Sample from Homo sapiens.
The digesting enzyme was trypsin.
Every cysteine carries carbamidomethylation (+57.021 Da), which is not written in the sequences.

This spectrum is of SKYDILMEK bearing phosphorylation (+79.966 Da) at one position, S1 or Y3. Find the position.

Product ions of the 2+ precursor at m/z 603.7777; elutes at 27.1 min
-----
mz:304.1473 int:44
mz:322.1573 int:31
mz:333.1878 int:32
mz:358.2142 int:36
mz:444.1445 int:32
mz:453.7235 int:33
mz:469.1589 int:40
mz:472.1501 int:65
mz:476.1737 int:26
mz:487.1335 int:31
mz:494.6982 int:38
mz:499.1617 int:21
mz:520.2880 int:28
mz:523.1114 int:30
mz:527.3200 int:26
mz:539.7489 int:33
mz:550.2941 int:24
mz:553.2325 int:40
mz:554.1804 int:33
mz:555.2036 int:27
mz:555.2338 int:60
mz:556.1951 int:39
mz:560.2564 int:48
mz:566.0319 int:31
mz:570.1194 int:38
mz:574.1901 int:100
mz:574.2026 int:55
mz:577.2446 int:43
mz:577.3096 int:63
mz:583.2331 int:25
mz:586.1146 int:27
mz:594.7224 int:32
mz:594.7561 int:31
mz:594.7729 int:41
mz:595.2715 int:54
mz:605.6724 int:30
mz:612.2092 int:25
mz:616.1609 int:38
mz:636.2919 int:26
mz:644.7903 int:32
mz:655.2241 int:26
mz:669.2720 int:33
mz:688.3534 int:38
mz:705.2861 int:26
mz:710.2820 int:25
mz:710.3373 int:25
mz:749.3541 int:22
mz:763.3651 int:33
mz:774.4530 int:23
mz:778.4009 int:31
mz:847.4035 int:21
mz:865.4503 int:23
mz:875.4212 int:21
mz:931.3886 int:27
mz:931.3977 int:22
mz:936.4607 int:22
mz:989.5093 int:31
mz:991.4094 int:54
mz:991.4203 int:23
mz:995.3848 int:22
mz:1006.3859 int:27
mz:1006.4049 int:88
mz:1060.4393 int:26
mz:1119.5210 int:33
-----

The modification lies on Y3, hence SKY(+79.97)DILMEK. With the modification on Y3 there is a fit to y8^2 at 560.2564, y7 at 991.4203 and y8 at 1119.5210; with it on S1 there is not.

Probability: 0.99
Peaks accounted for: 991.4203 [y7]; 1119.5210 [y8]; 560.2564 [y8^2]; 574.1901 [b4]; 931.3977 [b7]; 1060.4393 [b8]; 594.7729 [parent-18^2]; 595.2715 [parent-18^2 isotope]